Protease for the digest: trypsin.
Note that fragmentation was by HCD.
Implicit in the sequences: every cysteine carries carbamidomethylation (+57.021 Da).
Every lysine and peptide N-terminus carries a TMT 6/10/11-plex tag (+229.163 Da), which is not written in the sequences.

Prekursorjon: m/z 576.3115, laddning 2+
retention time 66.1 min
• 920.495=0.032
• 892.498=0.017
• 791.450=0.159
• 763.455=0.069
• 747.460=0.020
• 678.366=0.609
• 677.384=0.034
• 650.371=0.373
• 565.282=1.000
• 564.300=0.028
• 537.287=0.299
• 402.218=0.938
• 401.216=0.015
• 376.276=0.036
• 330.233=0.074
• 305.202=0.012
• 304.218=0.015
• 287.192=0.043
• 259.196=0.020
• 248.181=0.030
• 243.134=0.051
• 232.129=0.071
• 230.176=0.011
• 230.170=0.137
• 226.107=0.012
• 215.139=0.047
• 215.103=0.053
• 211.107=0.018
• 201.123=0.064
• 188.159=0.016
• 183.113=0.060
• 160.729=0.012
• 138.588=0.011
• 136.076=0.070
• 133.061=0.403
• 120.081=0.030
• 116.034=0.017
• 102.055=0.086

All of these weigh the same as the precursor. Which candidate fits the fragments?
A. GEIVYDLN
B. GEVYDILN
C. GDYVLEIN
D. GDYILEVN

Choose D, GDYILEVN.

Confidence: 99%
Annotation:
- imm. E, 102.055
- y1-NH3, 116.034
- y1, 133.061
- imm. Y, 136.076
- y2-NH3, 215.103
- internal LE-CO, 215.139
- intact tag, 230.170
- y2, 232.129
- internal LE, 243.134
- a1, 259.196
- b1, 287.192
- b2, 402.218
- a3, 537.287
- b3, 565.282
- a4, 650.371
- b4, 678.366
- a5, 763.455
- b5, 791.450
- a6, 892.498
- b6, 920.495